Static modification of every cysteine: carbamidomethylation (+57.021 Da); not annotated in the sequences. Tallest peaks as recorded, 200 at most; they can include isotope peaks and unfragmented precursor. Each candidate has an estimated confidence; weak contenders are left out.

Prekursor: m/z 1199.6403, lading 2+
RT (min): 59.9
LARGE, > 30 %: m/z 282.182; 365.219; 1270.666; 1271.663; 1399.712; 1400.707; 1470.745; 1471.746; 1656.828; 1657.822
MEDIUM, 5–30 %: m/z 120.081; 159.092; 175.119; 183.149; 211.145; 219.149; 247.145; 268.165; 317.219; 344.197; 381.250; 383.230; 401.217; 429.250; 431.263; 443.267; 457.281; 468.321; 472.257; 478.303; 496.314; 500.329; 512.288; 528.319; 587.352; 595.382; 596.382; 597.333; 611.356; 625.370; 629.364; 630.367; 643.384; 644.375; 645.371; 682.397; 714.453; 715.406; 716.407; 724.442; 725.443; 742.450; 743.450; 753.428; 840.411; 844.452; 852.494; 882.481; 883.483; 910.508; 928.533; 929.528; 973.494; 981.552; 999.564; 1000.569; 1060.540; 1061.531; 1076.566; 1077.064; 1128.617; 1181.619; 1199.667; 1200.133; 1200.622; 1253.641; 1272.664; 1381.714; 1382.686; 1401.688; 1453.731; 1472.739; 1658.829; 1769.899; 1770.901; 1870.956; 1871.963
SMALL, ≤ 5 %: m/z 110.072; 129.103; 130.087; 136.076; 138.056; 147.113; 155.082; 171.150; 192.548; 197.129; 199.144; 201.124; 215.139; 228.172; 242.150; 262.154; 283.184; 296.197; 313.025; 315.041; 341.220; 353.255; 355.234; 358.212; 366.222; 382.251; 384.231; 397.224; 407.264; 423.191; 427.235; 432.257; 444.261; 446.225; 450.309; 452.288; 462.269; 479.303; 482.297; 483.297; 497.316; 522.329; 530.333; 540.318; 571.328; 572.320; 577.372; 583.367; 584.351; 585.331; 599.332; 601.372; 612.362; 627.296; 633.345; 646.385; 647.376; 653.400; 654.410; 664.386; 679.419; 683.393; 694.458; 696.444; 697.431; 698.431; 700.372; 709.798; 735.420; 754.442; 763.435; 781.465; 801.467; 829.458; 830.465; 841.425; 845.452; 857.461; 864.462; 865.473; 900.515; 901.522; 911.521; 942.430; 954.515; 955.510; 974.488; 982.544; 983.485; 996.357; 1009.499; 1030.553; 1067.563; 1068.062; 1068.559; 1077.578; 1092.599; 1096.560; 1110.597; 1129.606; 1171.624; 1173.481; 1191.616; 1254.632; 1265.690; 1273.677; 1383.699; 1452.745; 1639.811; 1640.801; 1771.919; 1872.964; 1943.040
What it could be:
* VFPLATLWAEPLSEEAGGVNGLK (prob. 99%)
Modifications: none
Calculated monoisotopic mass: 2397.2580 Da
Precursor mass error: +3.3 ppm
Explained intensity: 71%
Source protein: Alsin (ALS2, Q96Q42)
Location: 953-975
Species: Homo sapiens
Identified fragments: 120.081 F immonium, 129.103 y1-H2O, 130.087 y1-NH3, 147.113 y1, 159.092 W immonium, 183.149 internal PL-CO, 197.129 internal TL-H2O, 201.124 internal LS, 211.145 internal PL, 215.139 internal TL, 219.149 a2, 247.145 b2, 282.182 internal PLA, 283.184 internal PLA 13C, 317.219 y3, 344.197 b3, 358.212 internal FPL, 383.230 internal PLAT, 384.231 internal PLAT 13C, 401.217 internal TLW, 429.250 internal FPLA, 431.263 y4, 457.281 b4, 472.257 internal ATLW, 496.314 internal PLATL, 497.316 internal PLATL 13C, 528.319 b5, 530.333 y5, 587.352 y6, 601.372 a6, 611.356 b6-H2O, 612.362 b6-H2O 13C, 627.296 internal PLSEEA, 629.364 b6, 630.367 b6 13C, 644.375 y7, 682.397 internal PLATLW, 714.453 a7, 715.406 y8, 716.407 y8 13C, 724.442 b7-H2O, 725.443 b7-H2O 13C, 742.450 b7, 743.450 b7 13C, 844.452 y9, 845.452 y9 13C, 928.533 b8, 929.528 b8 13C, 973.494 y10, 981.552 b9-H2O, 999.564 b9, 1000.569 b9 13C, 1060.540 y11, 1067.563 y21-H2O 2+, 1068.062 y21-NH3 2+, 1068.559 y21-NH3 2+ 13C, 1076.566 y21 2+, 1077.064 y21 2+ 13C, 1110.597 b10-H2O, 1128.617 b10, 1253.641 y13-NH3, 1270.666 y13, 1271.663 y13 13C, 1272.664 y13 13C2, 1273.677 y13 13C3, 1382.686 y14-NH3, 1383.699 y14-NH3 13C, 1399.712 y14, 1400.707 y14 13C, 1452.745 y15-H2O, 1453.731 y15-NH3, 1470.745 y15, 1471.746 y15 13C, 1472.739 y15 13C2, 1639.811 y16-NH3, 1640.801 y16-NH3 13C, 1656.828 y16, 1657.822 y16 13C, 1658.829 y16 13C2, 1769.899 y17, 1770.901 y17 13C, 1771.919 y17 13C2, 1870.956 y18, 1871.963 y18 13C, 1872.964 y18 13C2

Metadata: The sample originates from Homo sapiens. Precursors were fragmented using HCD.